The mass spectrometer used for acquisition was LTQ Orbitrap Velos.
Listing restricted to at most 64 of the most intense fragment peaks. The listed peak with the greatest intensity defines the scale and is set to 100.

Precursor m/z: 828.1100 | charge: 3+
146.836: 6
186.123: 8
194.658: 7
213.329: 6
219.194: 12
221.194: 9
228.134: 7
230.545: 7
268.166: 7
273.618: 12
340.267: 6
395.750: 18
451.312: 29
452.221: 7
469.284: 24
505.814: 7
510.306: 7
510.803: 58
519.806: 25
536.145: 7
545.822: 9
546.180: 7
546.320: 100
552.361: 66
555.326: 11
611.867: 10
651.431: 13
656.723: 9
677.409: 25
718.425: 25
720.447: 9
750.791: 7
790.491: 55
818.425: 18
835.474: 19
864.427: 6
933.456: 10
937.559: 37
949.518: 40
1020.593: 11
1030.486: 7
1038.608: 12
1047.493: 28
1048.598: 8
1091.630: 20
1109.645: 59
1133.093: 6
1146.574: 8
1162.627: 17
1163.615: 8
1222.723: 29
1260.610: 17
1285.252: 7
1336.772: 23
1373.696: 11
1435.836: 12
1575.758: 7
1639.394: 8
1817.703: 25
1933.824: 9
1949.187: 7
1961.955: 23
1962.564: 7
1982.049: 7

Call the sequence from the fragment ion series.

Neutral precursor mass: 2481.308 Da, from m/z 828.1100 at charge 3+.

In the y series, reading runs from the C-terminus and begins at water plus a proton (19.018):
y1 451.312: +432.294 = K(+304.21)
y2 552.361: +101.049 = T
y3 651.431: +99.070 = V
y4 818.425: +166.994 = S(+79.97)
y5 933.456: +115.031 = D
y6 1047.493: +114.037 = N
y7 1146.574: +99.081 = V
y8 1260.610: +114.036 = N
y9 1373.696: +113.086 = L/I
The last y ion falls 1108.62 short of MH+, which corresponds to an unassigned stretch

The b ions, taken from the N-terminus, build up from a proton (1.007):
b? 677.409: +676.402 = an unassigned stretch
b? 790.491: +113.082 = L/I
b? 937.559: +147.068 = F
b? 1038.608: +101.049 = T
b? 1109.645: +71.037 = A
b? 1222.723: +113.078 = L/I
b? 1336.772: +114.049 = N
b? 1435.836: +99.064 = V

So far the sequence reads [gap 676.402]LFTALNVNDS(+79.97)VTK(+304.21), with masses in place of the unread parts. L is written for L/I.

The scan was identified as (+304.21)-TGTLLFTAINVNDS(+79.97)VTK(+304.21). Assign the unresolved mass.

The gap of 676.402 is (+304.21)-TGTL, calculated 676.406.
Whole peptide: calculated 2481.334 Da, measured 2481.308.

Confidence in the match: high, 99%
Annotated peaks: 546.320: b3-H2O | 552.361: y2 | 1109.645: b8 | 790.491: b5 | 949.518: y6-H3PO4 | 937.559: b6 | 1222.723: b9 | 451.312: y1 | 1047.493: y6 | 677.409: b4 | 1336.772: b10 | 1091.630: b8-H2O | 835.474: y5-H3PO4 | 818.425: y4 | 1162.627: y8-H3PO4 | 1260.610: y8 | 651.431: y3 | 1435.836: b11 | 1038.608: b7 | 1373.696: y9 | 1020.593: b7-H2O | 933.456: y5 | 720.447: y4-H3PO4 | 1146.574: y7 | 1163.615: y8-H3PO4 M+1 | 1048.598: y7-H3PO4 | 228.134: internal IN